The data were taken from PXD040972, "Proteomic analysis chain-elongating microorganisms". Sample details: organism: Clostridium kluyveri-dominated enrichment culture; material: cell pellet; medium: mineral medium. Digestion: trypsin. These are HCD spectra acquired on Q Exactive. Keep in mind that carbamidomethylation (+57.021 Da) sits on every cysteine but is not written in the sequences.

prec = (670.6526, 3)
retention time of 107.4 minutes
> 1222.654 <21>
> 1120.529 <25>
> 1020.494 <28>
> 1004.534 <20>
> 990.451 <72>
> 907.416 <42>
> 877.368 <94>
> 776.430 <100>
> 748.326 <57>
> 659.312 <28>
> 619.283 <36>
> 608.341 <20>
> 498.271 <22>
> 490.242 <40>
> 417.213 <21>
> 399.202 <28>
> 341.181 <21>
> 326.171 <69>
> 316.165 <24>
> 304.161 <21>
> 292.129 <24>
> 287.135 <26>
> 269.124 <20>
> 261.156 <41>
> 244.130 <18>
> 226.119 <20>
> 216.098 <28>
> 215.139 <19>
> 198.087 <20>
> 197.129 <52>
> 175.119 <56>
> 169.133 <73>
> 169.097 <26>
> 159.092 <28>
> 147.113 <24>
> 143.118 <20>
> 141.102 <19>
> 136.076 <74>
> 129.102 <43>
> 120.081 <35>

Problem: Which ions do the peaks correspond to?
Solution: 175.12 y1 +R, 304.16 y2 +E, 490.24 y3 +W, 619.28 y4 +E, 748.33 y5 +E, 877.37 y6 +E, 990.45 y7 +I, 216.10 b2 +NT, 907.42 b8, 1020.49 b9 +I, 287.14 y2-17, 198.09 b2-18, 244.13 DK internal, 136.08 imm. Y, 159.09 imm. W

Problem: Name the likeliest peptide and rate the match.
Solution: NTDKDIYGIIEEEWER (prob. 99%)

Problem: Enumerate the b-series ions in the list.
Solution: b2, b8 and b9.

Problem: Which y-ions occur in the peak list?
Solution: y1, y2, y3, y4, y5, y6 and y7.

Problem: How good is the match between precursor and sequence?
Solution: Error -0.9 ppm vs. calculated m/z 670.6532.

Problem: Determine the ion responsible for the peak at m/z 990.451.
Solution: You are looking at y7 at m/z 990.451, which corresponds to the last 7 residues (IEEEWER), charge 1+.